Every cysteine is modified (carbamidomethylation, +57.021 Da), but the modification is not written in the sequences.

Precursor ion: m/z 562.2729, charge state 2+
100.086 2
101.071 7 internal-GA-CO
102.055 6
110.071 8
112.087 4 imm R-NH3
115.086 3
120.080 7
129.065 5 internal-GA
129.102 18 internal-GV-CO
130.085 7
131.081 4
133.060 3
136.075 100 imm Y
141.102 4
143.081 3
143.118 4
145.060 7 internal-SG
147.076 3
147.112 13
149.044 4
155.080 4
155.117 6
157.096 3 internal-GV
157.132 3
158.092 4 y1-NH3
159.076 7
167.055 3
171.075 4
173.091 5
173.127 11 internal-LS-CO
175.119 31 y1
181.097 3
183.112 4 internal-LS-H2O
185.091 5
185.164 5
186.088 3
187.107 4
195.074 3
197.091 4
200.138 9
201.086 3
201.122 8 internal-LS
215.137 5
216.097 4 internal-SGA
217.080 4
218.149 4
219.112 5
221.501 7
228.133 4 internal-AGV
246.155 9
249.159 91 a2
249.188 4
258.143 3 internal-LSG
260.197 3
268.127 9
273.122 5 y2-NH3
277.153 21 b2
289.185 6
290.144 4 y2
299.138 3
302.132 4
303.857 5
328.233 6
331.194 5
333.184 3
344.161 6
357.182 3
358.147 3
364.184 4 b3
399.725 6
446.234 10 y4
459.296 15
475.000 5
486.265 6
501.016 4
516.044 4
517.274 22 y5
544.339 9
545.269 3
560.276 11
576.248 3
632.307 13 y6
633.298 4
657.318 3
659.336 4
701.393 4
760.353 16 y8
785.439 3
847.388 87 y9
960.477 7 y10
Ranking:
* YLSGADAGVDR	confident, 99%
Molecular formula: C47H74N14O18; Monoisotopic mass: 1122.5306 Da; Precursor error: +0.6 ppm; Bond coverage: 8 of 10; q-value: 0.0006; Taxon: Homo sapiens; Order taken from the database: G4-A5, G8-V9

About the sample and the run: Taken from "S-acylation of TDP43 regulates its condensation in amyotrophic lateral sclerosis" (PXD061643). Sample organism: Homo sapiens. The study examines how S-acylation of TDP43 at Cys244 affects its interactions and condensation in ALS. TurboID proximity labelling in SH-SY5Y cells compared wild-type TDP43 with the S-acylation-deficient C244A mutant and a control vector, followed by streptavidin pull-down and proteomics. Conditions of this sample: strain: SH-SY5Y; material: cells; genotype: TurboID-TDP43 C244A mutant; extract: streptavidin pull-down. The protein sample was treated with trypsin for digestion. Recorded with HCD fragmentation (instrument: Q Exactive).